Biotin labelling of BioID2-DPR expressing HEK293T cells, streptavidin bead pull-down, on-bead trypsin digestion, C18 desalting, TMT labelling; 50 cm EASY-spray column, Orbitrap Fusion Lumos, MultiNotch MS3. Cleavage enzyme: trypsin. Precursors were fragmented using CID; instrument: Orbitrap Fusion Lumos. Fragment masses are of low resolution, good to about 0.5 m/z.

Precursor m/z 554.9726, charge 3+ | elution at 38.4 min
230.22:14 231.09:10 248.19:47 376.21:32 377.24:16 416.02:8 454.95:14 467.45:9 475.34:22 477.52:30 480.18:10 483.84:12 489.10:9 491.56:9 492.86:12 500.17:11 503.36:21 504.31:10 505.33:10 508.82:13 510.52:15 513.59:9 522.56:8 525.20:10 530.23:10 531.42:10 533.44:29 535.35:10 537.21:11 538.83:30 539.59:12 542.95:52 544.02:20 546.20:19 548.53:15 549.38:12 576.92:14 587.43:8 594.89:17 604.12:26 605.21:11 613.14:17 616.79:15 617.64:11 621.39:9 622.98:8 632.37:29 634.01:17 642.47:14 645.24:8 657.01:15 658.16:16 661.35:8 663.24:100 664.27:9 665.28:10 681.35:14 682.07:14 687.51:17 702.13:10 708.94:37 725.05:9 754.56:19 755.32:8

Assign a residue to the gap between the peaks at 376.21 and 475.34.
A difference of 99.13 is observed; it matches valine (V), residue mass 99.07.

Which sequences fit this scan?
DVSHEIIQHEVK[+229.1629]
Assignment confidence: secure, 99%
Competing matches: none close

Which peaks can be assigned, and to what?
b6-H2O+ (663.24), y1+ (376.21), y2+ (475.34), b10++ (594.89), y7++ (548.53), b6+ or y9++ (681.35), b9++ (530.23), y10++ (725.05), b6-H2O+ 13C (664.27)